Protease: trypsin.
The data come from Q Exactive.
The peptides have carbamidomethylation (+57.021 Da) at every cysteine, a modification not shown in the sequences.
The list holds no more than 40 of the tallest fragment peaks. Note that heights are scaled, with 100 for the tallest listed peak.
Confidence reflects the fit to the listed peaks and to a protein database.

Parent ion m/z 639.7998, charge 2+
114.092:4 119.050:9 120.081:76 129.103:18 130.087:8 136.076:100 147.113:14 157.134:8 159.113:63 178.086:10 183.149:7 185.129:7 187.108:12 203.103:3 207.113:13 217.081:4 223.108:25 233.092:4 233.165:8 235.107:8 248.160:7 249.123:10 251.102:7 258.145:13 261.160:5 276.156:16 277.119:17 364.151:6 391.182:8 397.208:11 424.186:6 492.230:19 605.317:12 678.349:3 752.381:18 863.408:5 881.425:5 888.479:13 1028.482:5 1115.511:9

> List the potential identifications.
YSFEFLTDEK
Match probability: 99%

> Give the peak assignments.
120.081 = imm. F; 129.103 = y1-H2O; 130.087 = y1-NH3; 136.076 = imm. Y; 147.113 = y1; 207.113 = SF-CO internal; 217.081 = TD internal; 223.108 = a2; 233.092 = b2-H2O; 233.165 = FL-CO internal; 235.107 = SF internal; 249.123 = FE-CO internal; 251.102 = b2; 258.145 = y2-H2O; 261.160 = FL internal; 276.156 = y2; 277.119 = FE internal; 364.151 = SFE internal; 391.182 = y3; 424.186 = FEF internal; 492.230 = y4; 605.317 = y5; 752.381 = y6; 863.408 = y7-H2O; 881.425 = y7; 1028.482 = y8; 1115.511 = y9

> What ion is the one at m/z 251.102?
The m/z 251.102 peak is b2, meaning the first 2 residues (YS), charge 1+.

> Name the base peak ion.
The ion at m/z 136.076 is imm. Y, corresponding to the immonium ion of tyrosine.

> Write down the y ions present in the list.
y1, y2, y3, y4, y5, y6, y7, y8 and y9.